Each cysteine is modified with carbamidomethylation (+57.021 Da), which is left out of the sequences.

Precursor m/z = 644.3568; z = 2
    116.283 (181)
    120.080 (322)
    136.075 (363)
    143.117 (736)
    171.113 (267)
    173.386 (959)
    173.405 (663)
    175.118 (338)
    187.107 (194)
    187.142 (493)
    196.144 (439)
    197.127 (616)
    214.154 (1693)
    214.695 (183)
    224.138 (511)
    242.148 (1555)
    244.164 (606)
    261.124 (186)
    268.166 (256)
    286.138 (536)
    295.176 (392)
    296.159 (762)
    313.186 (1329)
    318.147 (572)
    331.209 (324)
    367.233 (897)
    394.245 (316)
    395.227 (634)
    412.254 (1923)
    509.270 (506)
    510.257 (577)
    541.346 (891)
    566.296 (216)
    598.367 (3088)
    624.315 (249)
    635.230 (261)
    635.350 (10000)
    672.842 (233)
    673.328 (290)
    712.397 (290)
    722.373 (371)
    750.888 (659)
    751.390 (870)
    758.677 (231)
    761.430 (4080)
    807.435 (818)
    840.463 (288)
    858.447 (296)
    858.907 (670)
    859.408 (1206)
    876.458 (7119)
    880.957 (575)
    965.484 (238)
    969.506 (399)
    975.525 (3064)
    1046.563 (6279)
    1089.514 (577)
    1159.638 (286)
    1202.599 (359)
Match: QLAVDYGPLGVR
Chance of being right: 99%
Alternative assignments: nothing close
Modifications: none
Elemental formula: C58H94N16O17
Calculated monoisotopic mass: 1286.6983 Da
Precursor mass error: +0.6 ppm
Residues the ladder does not order: P8-L9, G10-V11
Labelled peaks: 136.075: immonium Y, 143.117: internal AV-CO, 171.113: internal AV, 175.118: y1, 214.154: a2, 224.138: b2-H2O, 242.148: b2, 268.166: internal GPL, 286.138: internal AVD, 295.176: b3-H2O, 296.159: b3-NH3, 313.186: b3, 318.147: internal YGP, 331.209: y3, 367.233: internal PLGV, 394.245: b4-H2O, 395.227: b4-NH3, 412.254: b4, 509.270: b5-H2O, 510.257: b5-NH3, 541.346: y5, 598.367: y6, 635.350: precursor-H2O²⁺, 761.430: y7, 858.447: y8-H2O, 876.458: y8, 975.525: y9, 1046.563: y10, 1159.638: y11

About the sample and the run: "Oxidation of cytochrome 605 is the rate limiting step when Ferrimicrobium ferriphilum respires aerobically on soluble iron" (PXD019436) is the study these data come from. Origin (species): Ferrimicrobium acidiphilum DSM 19497. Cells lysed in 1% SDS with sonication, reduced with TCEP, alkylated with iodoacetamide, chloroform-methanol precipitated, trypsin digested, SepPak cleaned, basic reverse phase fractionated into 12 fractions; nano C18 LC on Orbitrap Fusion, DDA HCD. Recorded for this sample: run type: fraction series; strain: DSM 19497; material: cells; fraction: basic reverse phase fraction 10. Protein digestion was performed with trypsin. The measurements used Orbitrap Fusion as the mass spectrometer and HCD for fragmentation.